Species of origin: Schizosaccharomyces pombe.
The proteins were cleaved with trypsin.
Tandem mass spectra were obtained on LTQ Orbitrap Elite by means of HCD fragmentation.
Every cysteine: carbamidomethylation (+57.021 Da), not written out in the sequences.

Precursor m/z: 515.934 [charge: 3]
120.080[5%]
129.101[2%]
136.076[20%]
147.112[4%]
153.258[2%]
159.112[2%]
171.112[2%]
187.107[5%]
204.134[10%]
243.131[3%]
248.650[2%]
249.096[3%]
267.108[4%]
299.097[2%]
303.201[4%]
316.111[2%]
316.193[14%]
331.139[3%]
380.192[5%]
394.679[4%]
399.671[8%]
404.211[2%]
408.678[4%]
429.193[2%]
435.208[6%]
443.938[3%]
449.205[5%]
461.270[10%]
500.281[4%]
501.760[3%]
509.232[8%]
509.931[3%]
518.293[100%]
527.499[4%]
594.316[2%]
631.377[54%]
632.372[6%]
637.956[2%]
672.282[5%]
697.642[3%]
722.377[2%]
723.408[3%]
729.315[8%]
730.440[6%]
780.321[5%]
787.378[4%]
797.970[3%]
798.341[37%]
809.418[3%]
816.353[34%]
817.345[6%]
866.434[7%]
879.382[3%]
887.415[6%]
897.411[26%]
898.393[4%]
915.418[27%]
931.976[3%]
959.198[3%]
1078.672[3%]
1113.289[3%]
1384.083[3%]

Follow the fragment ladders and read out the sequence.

At charge 3+, a precursor m/z of 515.934 gives a neutral mass of 1544.780 Da.

The y series goes from the C-terminus, and its starting value is water plus a proton (19.018):
y1 147.112: +128.094 = K
y2 204.134: +57.022 = G
y3 303.201: +99.067 = V
y5 461.270: +158.069 = a gap, perhaps A + S, or G + T
y6 518.293: +57.023 = G
y7 631.377: +113.084 = L/I
y8 730.440: +99.063 = V
Mass difference, last y ion to MH+: 815.35 = unidentified residues

From the N-terminus, the b series, with one proton (1.007) as its origin:
b2 267.108: +266.101 = a gap, perhaps E + H
b3 380.192: +113.084 = L/I
b4 509.232: +129.040 = E
b6 729.315: +220.083 = a gap, perhaps G + Y
b7 816.353: +87.038 = S
b8 915.418: +99.065 = V

Reading, N- to C-terminus: <gap 266.101>LE<gap 220.083>SVLG<gap 158.069>VGK (unresolved stretches are given as masses). L = Leu or Ile.

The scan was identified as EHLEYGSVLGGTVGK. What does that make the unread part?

266.101: EH, 266.102 by calculation
220.083: YG, 220.085 by calculation
158.069: GT, 158.069 by calculation
Calculated mass 1544.783 Da; observed 1544.780 Da.

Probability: 0.99
Identified fragments: 147.11 y_1; 204.13 y_2; 303.20 y_3; 461.27 y_5; 518.29 y_6; 631.38 y_7; 316.19 y_7^2; 730.44 y_8; 267.11 b_2; 380.19 b_3; 509.23 b_4; 729.32 b_6; 816.35 b_7; 408.68 b_7^2; 915.42 b_8; 129.10 y_1-H2O; 187.11 y_2-NH3; 500.28 y_6-H2O; 249.10 b_2-H2O; 798.34 b_7-H2O; 399.67 b_7-H2O^2; 897.41 b_8-H2O; 449.21 b_8-H2O^2; 509.93 p-H2O^3; 171.11 internal LG; 243.13 internal LE; 136.08 Imm-Y